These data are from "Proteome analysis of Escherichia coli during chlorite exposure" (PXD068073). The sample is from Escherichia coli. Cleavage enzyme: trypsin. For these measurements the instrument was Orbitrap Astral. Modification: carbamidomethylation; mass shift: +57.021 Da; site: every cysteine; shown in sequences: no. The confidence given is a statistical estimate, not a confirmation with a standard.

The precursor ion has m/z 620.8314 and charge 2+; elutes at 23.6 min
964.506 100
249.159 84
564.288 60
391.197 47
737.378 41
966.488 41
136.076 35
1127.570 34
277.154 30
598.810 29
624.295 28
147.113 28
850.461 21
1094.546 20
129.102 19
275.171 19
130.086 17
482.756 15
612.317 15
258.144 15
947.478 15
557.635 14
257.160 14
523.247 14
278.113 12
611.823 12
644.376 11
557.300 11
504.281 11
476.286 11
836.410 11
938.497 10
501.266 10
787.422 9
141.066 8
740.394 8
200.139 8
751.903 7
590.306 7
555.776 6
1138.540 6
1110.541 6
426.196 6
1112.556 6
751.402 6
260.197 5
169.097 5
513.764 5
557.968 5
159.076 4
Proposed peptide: IYNILTPEQK + a sodium ion in place of a proton (+21.982 Da) (site open)
Posterior probability: 90%
Taxon: Escherichia coli
Assignments:
| m/z | ion |
|---|---|
| 147.11 | y1 |
| 275.17 | y2 |
| 426.20 | y3 |
| 523.25 | y4 |
| 624.30 | y5 |
| 737.38 | y6 |
| 850.46 | y7 |
| 964.51 | y8 |
| 482.76 | y8^2 |
| 1127.57 | y9 |
| 564.29 | y9^2 |
| 277.15 | b2 |
| 391.20 | b3 |
| 504.28 | b4 |
| 966.49 | b8 |
| 1094.55 | b9 |
| 129.10 | y1-H2O |
| 130.09 | y1-NH3 |
| 257.16 | y2-H2O |
| 258.14 | y2-NH3 |
| 947.48 | y8-NH3 |
| 1110.54 | y9-NH3 |
| 555.78 | y9-NH3^2 |
| 249.16 | a2 |
| 476.29 | a4 |
| 938.50 | a8 |
| 611.82 | prec-H2O^2 |
| 612.32 | prec-NH3^2 |
| 278.11 | int YN |
| 136.08 | imm Y |